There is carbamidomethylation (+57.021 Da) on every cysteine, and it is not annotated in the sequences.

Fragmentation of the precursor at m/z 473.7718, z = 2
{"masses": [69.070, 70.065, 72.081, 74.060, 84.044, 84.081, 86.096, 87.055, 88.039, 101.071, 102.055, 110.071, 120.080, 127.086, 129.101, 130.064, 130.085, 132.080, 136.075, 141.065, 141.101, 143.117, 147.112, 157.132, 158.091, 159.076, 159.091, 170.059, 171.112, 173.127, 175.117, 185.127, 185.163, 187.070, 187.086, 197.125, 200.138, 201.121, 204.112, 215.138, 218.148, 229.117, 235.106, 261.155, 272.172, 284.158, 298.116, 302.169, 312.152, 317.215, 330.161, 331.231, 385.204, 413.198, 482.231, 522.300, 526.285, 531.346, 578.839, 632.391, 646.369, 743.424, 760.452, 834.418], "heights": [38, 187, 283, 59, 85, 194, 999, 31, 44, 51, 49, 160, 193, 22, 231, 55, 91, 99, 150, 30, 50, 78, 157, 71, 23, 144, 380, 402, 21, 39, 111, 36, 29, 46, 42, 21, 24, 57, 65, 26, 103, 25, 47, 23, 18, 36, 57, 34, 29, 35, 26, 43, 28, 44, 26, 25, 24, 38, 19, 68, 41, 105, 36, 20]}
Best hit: WQTSLLAK
Certainty: confident, 99%
Modified residues: none
Elemental formula: C44H71N11O12
Calculated mass: 945.5284 Da
Precursor mass error: +0.7 ppm
Matched intensity: 49%
Cleavages seen: 6 of 7
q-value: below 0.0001
Neutral mass: 945.529 Da
Order not fixed by the main ion series: S4-L5
Assigned peaks: {"imm. T": 74.060, "imm. Q-NH3": 84.044, "imm. K-NH3": 84.081, "imm. L/I": 86.096, "imm. Q": 101.071, "y1-H2O": 129.101, "y1-NH3": 130.085, "y1": 147.112, "imm. W": 159.091, "y2-H2O": 200.138, "y2-NH3": 201.121, "y2": 218.148, "int TSL-H2O": 284.158, "b2-NH3": 298.116, "int TSL": 302.169, "y3": 331.231, "y5": 531.346, "y6": 632.391, "y7-NH3": 743.424, "y7": 760.452}

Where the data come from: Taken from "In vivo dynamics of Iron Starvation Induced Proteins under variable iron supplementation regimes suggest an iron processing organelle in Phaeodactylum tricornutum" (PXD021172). Material from Phaeodactylum tricornutum was analysed. Sample conditions: material: cells. Enzyme used for proteolysis: trypsin. MS/MS acquired on Q Exactive Plus.